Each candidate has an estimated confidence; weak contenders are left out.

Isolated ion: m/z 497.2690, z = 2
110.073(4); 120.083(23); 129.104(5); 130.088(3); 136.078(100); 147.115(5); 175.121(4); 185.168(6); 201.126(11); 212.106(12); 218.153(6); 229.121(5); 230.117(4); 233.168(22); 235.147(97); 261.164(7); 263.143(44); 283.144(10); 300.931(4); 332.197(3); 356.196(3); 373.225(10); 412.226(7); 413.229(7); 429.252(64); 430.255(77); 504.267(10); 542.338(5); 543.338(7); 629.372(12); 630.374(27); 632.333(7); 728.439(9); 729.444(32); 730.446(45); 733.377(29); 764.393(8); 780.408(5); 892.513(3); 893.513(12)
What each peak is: y1 = 175.121, y3 = 373.225, y4 = 504.267, y5 = 632.333, y6 = 733.377, b2 = 261.164, y3-NH3 = 356.196, a2 = 233.168, F immonium = 120.083
Best candidate: FLTQMPTR (prob. 0.90)
Modifications: none; Calculated mass: 992.5113 Da; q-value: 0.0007
Probable co-eluting peptide: VYVSIPNAK [z=2] - y1 = 147.115, y2 = 218.153, b2 = 263.143, y3 = 332.197, y4 = 429.252, y5 = 542.338, y6 = 629.372, y7 = 728.439

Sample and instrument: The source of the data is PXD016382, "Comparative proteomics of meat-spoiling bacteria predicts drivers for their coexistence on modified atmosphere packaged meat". The sample: material: bacterial cells; medium: meat simulation medium; time: exponential growth phase. For digestion, trypsin was used. The instrument was Q Exactive HF-X, and the fragmentation method was HCD.